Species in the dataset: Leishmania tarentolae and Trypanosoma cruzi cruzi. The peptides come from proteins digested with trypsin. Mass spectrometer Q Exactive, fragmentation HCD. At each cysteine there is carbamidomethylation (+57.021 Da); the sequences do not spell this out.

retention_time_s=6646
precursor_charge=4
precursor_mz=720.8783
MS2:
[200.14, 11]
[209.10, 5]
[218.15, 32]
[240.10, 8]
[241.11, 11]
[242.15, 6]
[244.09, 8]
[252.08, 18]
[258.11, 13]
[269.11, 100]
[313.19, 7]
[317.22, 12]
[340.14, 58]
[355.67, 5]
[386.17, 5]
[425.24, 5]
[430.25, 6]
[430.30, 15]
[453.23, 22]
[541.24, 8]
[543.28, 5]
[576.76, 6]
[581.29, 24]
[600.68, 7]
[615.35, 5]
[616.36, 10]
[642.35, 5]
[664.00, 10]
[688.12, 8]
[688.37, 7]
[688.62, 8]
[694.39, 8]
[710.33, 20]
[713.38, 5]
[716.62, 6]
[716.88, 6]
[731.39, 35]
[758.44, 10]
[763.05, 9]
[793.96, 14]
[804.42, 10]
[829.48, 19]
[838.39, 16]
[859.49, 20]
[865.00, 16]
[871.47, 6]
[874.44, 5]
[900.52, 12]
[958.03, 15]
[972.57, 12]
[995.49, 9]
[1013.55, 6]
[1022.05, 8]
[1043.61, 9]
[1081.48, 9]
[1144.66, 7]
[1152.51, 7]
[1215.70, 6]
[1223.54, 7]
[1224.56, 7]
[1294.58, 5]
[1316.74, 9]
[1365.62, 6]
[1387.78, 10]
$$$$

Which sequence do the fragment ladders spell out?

The neutral mass is 2879.484 Da for the 4+ precursor at m/z 720.8783.

y ions read from the C-terminal end; the starting point is water plus a proton (19.018):
y2 218.15: +199.13 = a gap (could be A + K, in either order)
y3 317.22: +99.07 = V
y4 430.30: +113.08 = L/I
y ion 616.36: +186.06 = a gap (could be W, or A + D, or E + G, in either order)
y ion 731.39: +115.03 = D
y ion 859.49: +128.10 = K
y ion 972.57: +113.08 = L/I
y ion 1043.61: +71.04 = A
y ion 1144.66: +101.05 = T
y ion 1215.70: +71.04 = A
y ion 1316.74: +101.04 = T
y ion 1387.78: +71.04 = A
Taking the last y ion from MH+ leaves 1492.71 = an unresolved gap

Take a proton (1.007) as the start and read the b series from the N-terminus:
b2 269.11: +268.10 = a gap (could be H + M, in either order)
b3 340.14: +71.03 = A
b4 453.23: +113.09 = L/I
b5 581.29: +128.06 = Q
b6 710.33: +129.04 = E
b7 838.39: +128.06 = Q
b9 1081.48: +243.09 = a gap (could be D + Q, or E + N, or G + W, in either order)
b10 1152.51: +71.03 = A
b12 1294.58: +142.07 = maybe A + A
b13 1365.62: +71.04 = A

Given the precursor mass, the b ion at 1365.62 and the y ion at 1387.78 break bonds that are 128.10 apart: K

Combined: <268.10>ALQEQ<243.09>A<142.07>AKATATALKD<186.06>LV<199.13>. These steps give only the mass of each gap. Each L may be isoleucine.

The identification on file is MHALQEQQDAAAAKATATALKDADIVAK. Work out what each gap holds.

Gap 268.10 -> MH (268.099)
Gap 243.09 -> QD (243.086)
Gap 142.07 -> AA (142.074)
Gap 186.06 -> AD (186.064)
Gap 199.13 -> AK (199.132)
Peptide mass: 2879.481 Da (calculated).

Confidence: 99%
Matched peaks: 200.14 y2-H2O | 209.10 int HA | 218.15 y2 | 240.10 int QE-H2O | 241.11 a2 | 242.15 int LQ | 244.09 int QD | 258.11 int QE | 269.11 b2 | 313.19 int ALQ | 317.22 y3 | 340.14 b3 | 355.67 b6²⁺ | 386.17 int QEQ | 430.25 y8²⁺ | 430.30 y4 | 453.23 b4 | 541.24 b9²⁺ | 576.76 b10²⁺ | 581.29 b5 | 600.68 y19³⁺ | 616.36 y6 | 688.12 y27⁴⁺ | 688.37 y27⁴⁺ M+1 | 688.62 y27⁴⁺ M+2 | 694.39 y14²⁺ | 710.33 b6 | 713.38 y7-H2O | 716.62 precursor-NH3⁴⁺ | 716.88 precursor-NH3⁴⁺ M+1 | 731.39 y7 | 758.44 y15²⁺ | 793.96 y16²⁺ | 829.48 y17²⁺ | 838.39 b7 | 859.49 y8 | 865.00 y18²⁺ | 871.47 y26³⁺ | 900.52 y19²⁺ | 958.03 y20²⁺ | 972.57 y9 | 1013.55 y21-NH3²⁺ | 1022.05 y21²⁺ | 1043.61 y10 | 1081.48 b9 | 1144.66 y11 | 1152.51 b10 | 1215.70 y12 | 1294.58 b12 | 1316.74 y13 | 1365.62 b13 | 1387.78 y14